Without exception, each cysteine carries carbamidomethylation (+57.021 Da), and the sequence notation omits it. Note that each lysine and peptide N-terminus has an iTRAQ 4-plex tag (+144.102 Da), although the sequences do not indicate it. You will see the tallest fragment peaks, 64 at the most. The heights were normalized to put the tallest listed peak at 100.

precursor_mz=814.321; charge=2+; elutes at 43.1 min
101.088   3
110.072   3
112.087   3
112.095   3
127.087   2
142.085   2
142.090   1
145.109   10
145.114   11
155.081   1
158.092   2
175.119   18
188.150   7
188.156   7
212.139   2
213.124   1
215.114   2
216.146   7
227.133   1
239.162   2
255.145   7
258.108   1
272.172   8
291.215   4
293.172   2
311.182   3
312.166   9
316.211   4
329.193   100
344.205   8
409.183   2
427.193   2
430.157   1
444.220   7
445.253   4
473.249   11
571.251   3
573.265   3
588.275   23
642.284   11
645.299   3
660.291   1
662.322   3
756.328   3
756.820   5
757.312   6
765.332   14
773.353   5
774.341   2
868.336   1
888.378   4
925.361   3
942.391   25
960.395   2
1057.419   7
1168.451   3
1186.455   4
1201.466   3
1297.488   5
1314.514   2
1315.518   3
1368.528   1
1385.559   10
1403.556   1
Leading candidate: AQEDGQDS[Phospho]EDGPR (very high)
PTMs: phosphorylation on S8
Cleavages seen: 12 of 12
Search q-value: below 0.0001
Order not fixed by the main ion series: none
Marked peaks:
112.087 immonium R-NH3
127.087 internal GP-CO
145.109 whole tag
155.081 internal GP
158.092 y(1)-NH3+
175.119 y(1)+
188.150 a(1)+
216.146 b(1)+
255.145 y(2)-NH3+
258.108 internal QE
272.172 y(2)+
311.182 y(3)-H2O+
312.166 y(3)-NH3+
316.211 a(2)+
329.193 y(3)+
344.205 b(2)+
427.193 y(4)-NH3+
430.157 internal QEDG
444.220 y(4)+
445.253 a(3)+
473.249 b(3)+
571.251 b(4)-NH3+
573.265 y(5)+
588.275 b(4)+
642.284 y(6)-H3PO4+
645.299 b(5)+
756.328 b(6)-NH3+
757.312 y(7)-H3PO4+
765.332 p-H3PO4++
773.353 b(6)+
888.378 b(7)+
942.391 y(9)-H3PO4+
1057.419 y(10)-H3PO4+
1186.455 y(11)-H3PO4+
1201.466 b(10)-H3PO4+
1314.514 y(12)-H3PO4+

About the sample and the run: In terms of species, the sample is from Mus musculus. Sample conditions: material: primary astrocytes; extract: singly phosphorylated peptides; fraction: 2. Enzymatic digestion was performed using trypsin. Spectra from Q Exactive.